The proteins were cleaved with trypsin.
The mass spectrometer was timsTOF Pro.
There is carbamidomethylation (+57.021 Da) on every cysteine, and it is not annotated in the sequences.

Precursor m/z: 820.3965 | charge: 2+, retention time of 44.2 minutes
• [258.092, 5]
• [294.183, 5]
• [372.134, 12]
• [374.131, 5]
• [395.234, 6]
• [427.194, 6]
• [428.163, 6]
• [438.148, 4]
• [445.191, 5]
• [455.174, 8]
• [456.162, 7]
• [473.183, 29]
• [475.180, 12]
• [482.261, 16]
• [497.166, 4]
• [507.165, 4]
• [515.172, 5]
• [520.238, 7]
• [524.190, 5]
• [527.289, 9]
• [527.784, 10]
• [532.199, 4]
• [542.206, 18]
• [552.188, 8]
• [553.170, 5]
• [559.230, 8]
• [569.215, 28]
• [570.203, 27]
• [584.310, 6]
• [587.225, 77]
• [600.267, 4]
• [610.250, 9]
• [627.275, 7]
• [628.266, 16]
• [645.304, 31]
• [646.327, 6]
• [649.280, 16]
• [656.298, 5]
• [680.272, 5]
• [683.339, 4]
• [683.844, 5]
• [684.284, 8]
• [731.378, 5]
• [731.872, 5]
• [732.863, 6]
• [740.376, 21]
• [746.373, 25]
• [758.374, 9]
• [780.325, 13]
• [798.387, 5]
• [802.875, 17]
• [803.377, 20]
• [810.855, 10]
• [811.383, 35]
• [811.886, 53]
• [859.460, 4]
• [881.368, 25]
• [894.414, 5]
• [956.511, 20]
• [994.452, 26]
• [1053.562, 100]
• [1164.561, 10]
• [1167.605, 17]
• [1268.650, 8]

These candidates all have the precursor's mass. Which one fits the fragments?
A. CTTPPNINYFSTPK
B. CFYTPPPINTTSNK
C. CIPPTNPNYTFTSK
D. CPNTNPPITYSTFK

Answer: D
b and y ion matches: 1 for A, 1 for B, 5 for C and 18 for D.

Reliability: 99%
Peaks accounted for: b2+ 258.092 | y2+ 294.183 | b3+ 372.134 | y3+ 395.234 | internal PNTN 427.194 | a4+ 445.191 | b4-H2O+ 455.174 | b4-NH3+ 456.162 | b4+ 473.183 | y4+ 482.261 | y9++ 527.289 | a5+ 559.230 | b5-H2O+ 569.215 | b5-NH3+ 570.203 | y10++ 584.310 | b5+ 587.225 | y12-NH3++ 683.339 | y12-NH3++ M+1 683.844 | b6+ 684.284 | y13-H2O++ 731.378 | y13-NH3++ 731.872 | y13++ 740.376 | y6+ 746.373 | parent-H2O++ 811.383 | parent-NH3++ 811.886 | y7+ 859.460 | b8+ 894.414 | y8+ 956.511 | y9+ 1053.562 | y10+ 1167.605 | y11+ 1268.650